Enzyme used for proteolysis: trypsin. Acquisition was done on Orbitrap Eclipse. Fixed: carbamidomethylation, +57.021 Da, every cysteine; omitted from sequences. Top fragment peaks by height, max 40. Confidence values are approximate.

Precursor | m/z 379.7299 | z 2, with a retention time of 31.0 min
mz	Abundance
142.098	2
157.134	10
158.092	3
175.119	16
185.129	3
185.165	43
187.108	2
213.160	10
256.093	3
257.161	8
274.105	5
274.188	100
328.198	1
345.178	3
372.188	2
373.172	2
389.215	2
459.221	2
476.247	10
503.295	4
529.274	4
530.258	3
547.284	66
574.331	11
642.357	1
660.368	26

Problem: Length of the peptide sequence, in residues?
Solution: It has 8 residues.

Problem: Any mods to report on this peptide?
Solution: No.

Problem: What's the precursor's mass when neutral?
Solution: Applying (m/z − 1.00728) × 2 yields 757.445 Da.

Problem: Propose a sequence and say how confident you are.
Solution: ALAGTAVR
Confidence: 90%

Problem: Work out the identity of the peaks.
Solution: 157.134 -> a2, 158.092 -> y1-NH3, 175.119 -> y1, 185.129 -> b2, 257.161 -> y2-NH3, 274.188 -> y2, 328.198 -> y3-NH3, 503.295 -> y5, 574.331 -> y6
Another precursor seems to contribute: VLASDVR [z=2] - 213.160 -> b2, 389.215 -> y3, 476.247 -> y4, 547.284 -> y5, 660.368 -> y6